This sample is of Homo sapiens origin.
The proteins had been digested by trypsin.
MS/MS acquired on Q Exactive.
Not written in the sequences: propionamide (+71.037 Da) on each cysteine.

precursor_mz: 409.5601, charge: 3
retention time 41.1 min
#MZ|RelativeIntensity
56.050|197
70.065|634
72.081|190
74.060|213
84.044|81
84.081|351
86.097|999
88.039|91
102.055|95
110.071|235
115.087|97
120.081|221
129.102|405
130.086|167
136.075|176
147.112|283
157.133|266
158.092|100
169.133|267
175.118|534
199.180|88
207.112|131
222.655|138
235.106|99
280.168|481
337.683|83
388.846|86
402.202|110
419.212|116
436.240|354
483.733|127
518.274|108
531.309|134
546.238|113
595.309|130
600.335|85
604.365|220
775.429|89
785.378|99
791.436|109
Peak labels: no ion series assigned
Plausible peptides: no reliable match
Observed mass: 1225.658 Da